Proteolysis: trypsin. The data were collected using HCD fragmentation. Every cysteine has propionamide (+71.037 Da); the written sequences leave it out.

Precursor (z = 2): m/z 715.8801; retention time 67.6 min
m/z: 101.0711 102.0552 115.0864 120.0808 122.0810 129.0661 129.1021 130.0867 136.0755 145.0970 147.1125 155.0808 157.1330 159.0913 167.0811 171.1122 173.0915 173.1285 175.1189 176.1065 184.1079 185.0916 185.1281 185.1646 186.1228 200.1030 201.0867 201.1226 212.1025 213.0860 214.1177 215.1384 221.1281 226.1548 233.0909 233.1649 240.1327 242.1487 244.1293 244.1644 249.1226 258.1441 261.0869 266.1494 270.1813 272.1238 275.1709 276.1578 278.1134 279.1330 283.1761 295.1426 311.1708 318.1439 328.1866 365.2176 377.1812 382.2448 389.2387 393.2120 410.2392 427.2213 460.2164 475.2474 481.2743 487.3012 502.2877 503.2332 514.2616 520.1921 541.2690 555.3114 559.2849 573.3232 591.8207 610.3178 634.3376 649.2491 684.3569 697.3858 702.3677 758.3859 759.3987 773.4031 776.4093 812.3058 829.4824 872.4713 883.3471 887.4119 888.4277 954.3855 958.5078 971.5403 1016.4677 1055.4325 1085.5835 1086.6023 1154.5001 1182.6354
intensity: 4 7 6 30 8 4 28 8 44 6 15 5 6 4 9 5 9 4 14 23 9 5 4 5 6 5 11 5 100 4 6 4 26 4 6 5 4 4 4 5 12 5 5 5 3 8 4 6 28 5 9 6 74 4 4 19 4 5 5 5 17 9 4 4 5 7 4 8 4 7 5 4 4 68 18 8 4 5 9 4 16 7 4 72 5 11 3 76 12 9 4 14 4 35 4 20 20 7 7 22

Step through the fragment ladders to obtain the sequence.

The precursor sits at m/z 715.8801 with charge 2+, so the neutral mass is 1429.746 Da.

y ladder, read from the C-terminal end, beginning with water plus a proton (19.018):
y1 147.1125: +128.0947 = K
y2 276.1578: +129.0453 = E
y3 389.2387: +113.0809 = L/I
y5 573.3232: +184.0845 = possibly P + S (order not shown)
y6 702.3677: +129.0445 = E
y7 773.4031: +71.0354 = A
y8 872.4713: +99.0682 = V
y9 971.5403: +99.0690 = V
y10 1085.5835: +114.0432 = N
y11 1182.6354: +97.0519 = P
From the last y ion to the whole peptide (MH+): 248.12 = possibly F + T (order not shown)

The b-ion series, read from the N-terminus, with a start of 1.007 (one proton):
b2 249.1226: +248.1153 = possibly F + T (order not shown)
b4 460.2164: +211.0938 = possibly N + P (order not shown)
b5 559.2849: +99.0685 = V

Putting the steps together: {248.1153}PNVVAE{184.0845}LEK. This is not a full sequence. L is written for L/I.

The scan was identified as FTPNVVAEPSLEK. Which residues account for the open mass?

- FT: calculated 248.116, observed 248.1153
- PS: calculated 184.085, observed 184.0845
Calculated mass 1429.745 Da; observed 1429.746 Da.

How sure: almost certain, 99%
Fragment ions:
102.0552  immonium E
120.0808  immonium F
129.1021  y1-H2O
130.0867  y1-NH3
147.1125  y1
221.1281  a2
249.1226  b2
258.1441  y2-H2O
270.1813  int. VVA
276.1578  y2
311.1708  int. PNV
389.2387  y3
410.2392  int. PNVV
427.2213  int. EPSL
460.2164  b4
481.2743  int. PNVVA
555.3114  y5-H2O
559.2849  b5
573.3232  y5
591.8207  y11²⁺
610.3178  int. PNVVAE
684.3569  y6-H2O
702.3677  y6
773.4031  y7
872.4713  y8
971.5403  y9
1085.5835  y10
1182.6354  y11